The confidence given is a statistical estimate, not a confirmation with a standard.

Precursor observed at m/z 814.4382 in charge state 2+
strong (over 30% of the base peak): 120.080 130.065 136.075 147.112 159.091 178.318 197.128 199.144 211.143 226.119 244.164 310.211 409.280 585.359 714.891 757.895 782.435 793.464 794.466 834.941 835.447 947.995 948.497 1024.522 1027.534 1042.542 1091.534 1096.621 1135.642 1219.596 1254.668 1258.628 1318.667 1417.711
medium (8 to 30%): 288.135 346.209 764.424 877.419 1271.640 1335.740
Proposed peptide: IPVVQGGMM(ox)WVGLPK
Est. probability: 0.60
Competing matches: IPVVQGGM(ox)MWVGLPK (0.35)
Localization is not certain.
Neutral mass: 1626.862 Da
Matched peaks for the leading candidate: y1 = 147.112, y2 = 244.164, y10 = 1091.534, y11 = 1219.596, y12 = 1318.667, y13 = 1417.711, y14^2+ = 757.895, b2 = 211.143, b3 = 310.211, b4 = 409.280, b8 = 782.435, b12 = 1271.640, y10-CH4SO = 1027.534, y12-CH4SO = 1254.668, b8-H2O = 764.424, imm(W) = 159.091

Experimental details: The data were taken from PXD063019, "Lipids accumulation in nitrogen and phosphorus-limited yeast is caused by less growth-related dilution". The study covers Yarrowia lipolytica and Rhodotorula toruloides. The sample: strain: IFO0880; material: cells; method: label-free data-dependent acquisition, Orbitrap Fusion Lumos. Peptides were generated by digestion with trypsin. The method of fragmentation was HCD.